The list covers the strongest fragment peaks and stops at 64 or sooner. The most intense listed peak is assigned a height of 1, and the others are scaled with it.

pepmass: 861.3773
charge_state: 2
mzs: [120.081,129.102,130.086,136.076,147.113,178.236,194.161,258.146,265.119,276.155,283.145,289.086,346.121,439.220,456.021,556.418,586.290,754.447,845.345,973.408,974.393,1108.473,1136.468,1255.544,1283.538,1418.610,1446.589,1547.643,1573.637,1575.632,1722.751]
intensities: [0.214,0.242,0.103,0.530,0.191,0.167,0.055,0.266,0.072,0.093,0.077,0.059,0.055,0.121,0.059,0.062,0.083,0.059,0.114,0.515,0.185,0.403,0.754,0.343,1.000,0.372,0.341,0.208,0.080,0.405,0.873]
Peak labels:
* 147.113 = y1
* 276.155 = y2
* 439.220 = y3
* 586.290 = y4
* 289.086 = b2
* 845.345 = b7
* 973.408 = b8
* 1136.468 = b9
* 1283.538 = b10
* 1446.589 = b11
* 1575.632 = b12
* 129.102 = y1-H2O
* 130.086 = y1-NH3
* 258.146 = y2-H2O
* 1108.473 = a9
* 1255.544 = a10
* 1418.610 = a11
* 1547.643 = a12
* 120.081 = immonium F
* 136.076 = immonium Y
Proposed peptides:
  (fo)-MEAAREEQYFYEK (0.85)
  anything else (0.15)
Formula: C76H108N18O26S | Error: -0.1 ppm | Backbone bonds with an ion: 7 of 12 | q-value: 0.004 | Protein match: Regulatory protein zeste (LOC113496584, A0A7E5VTL3) | Location: 349-361 | Taxon: Trichoplusia ni

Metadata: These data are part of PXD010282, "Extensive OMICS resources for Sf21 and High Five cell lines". Species in the dataset: Spodoptera frugiperda and Trichoplusia ni. Recorded for this sample: strain: High Five; material: cells; extract: tryptic peptides, high pH reversed-phase prefractionated; method: MaxQuant Andromeda peak list, HCD FTMS. Protein cleavage by trypsin. These are deconvoluted peaks, so an ion of higher charge, the precursor included, can appear at its 1+ m/z.